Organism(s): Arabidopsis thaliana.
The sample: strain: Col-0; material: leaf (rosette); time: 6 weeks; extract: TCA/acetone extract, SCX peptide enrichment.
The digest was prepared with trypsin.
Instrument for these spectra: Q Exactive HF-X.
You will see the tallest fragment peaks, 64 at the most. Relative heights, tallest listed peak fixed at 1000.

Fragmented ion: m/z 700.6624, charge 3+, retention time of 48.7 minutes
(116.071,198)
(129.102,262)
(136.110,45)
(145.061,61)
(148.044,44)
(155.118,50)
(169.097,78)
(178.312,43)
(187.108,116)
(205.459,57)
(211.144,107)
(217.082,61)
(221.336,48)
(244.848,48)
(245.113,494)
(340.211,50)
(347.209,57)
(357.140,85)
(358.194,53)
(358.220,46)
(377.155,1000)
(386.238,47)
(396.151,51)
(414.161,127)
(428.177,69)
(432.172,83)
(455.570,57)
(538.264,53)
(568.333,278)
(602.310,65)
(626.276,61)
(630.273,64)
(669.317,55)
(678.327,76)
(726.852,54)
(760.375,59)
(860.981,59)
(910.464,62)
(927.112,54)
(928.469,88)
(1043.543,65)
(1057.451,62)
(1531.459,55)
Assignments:
  116.071 y1 +P
  187.108 y2 +A
  386.238 y4 +AK
  602.310 y6 +TD
  1043.543 y11
  145.061 b2 +GS
  432.172 b5 +TDA
  630.273 b7 +PT
  1057.451 b12
  169.097 y2-H2O
  928.469 y10-H2O
  678.327 y15-H2O++
  726.852 y16-H2O++
  414.161 b5-H2O
  357.140 int(PSGD)
  428.177 int(PSGDA)
Ranked matches:
  GSTDAPTPSGDAPAATTTDAKAP (90%)
Modifications: none; Elemental formula: C86H138N24O37; Monoisotopic mass: 2098.9655 Da; Error: -0.0 ppm; Share of listed intensity explained: 29%; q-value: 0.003